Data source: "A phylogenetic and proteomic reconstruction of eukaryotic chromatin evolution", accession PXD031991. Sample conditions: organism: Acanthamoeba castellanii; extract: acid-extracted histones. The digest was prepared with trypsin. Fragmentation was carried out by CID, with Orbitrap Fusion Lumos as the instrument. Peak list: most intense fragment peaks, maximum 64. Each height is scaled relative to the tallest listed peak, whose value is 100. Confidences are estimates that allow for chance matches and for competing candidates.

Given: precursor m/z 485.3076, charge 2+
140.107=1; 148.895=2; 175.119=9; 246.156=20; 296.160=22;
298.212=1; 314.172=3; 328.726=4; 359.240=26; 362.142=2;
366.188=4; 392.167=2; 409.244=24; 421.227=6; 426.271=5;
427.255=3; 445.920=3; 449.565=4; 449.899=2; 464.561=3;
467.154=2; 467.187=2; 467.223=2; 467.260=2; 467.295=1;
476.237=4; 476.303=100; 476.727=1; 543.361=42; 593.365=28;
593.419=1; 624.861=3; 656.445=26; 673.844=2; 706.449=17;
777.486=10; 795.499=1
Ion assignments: 175.119 [y1 +R] | 246.156 [y2 +A] | 359.240 [y3 +L] | 543.361 [y4 +K(+56.03)] | 656.445 [y5 +I] | 328.726 [y5++] | 314.172 [b2 +EK(+56.03)] | 427.255 [b3 +I] | 795.499 [b6 +K(+56.03)LA] | 296.160 [b2-H2O] | 409.244 [b3-H2O] | 593.365 [b4-H2O] | 706.449 [b5-H2O] | 777.486 [b6-H2O] | 476.303 [prec-H2O++] | 298.212 [int. K(+56.03)I]
Plausible peptides: {"EK(+56.03)IK(+56.03)LAR": "90%"}
Monoisotopic mass: 968.6019 Da
Mass error: -1.3 ppm
Matched intensity: 87%
Cleavages seen: 5 of 6